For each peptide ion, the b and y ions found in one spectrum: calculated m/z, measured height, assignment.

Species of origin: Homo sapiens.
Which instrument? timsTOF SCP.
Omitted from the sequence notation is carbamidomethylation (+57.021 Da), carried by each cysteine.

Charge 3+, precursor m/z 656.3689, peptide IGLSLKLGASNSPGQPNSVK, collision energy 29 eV
> 246.181 62 <y2>
> 284.197 48 <b3>
> 371.229 27 <b4>
> 413.725 100 <y8^2>
> 457.241 73 <y9^2>
> 484.313 48 <b5>
> 527.816 31 <b11^2>
> 544.309 91 <y5>
> 571.332 51 <b12^2>
> 612.408 16 <b6>
> 648.370 31 <b14^2>
> 672.367 65 <y6>
> 712.399 42 <b15^2>
> 725.492 48 <b7>
> 729.389 50 <y7>
> 742.397 33 <y15^2>
> 826.442 47 <y8>
> 842.455 48 <y17^2>
> 853.551 32 <b9>
> 913.474 27 <y9>
> 940.583 31 <b10>

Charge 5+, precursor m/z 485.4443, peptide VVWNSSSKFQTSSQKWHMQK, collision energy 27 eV
> 275.171 60 <y2>
> 406.212 91 <y3>
> 543.271 64 <y4>
> 580.287 100 <y9^2>
> 586.298 86 <b5>
> 729.350 54 <y5>
> 1072.536 46 <y8>
> 1159.568 14 <y9>

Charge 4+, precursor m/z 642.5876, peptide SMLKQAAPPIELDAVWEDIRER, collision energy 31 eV
> 365.699 60 <b7^2>
> 409.212 31 <y6^2>
> 414.226 71 <b8^2>
> 573.347 43 <y4>
> 587.304 89 <y9^2>
> 588.317 28 <b5>
> 644.818 100 <y10^2>
> 659.354 61 <b6>
> 701.360 54 <y11^2>
> 730.392 62 <b7>
> 765.881 62 <y12^2>
> 822.423 44 <y13^2>
> 827.444 88 <b8>
> 870.949 70 <y14^2>
> 1003.496 19 <y7>
> 1102.564 11 <y8>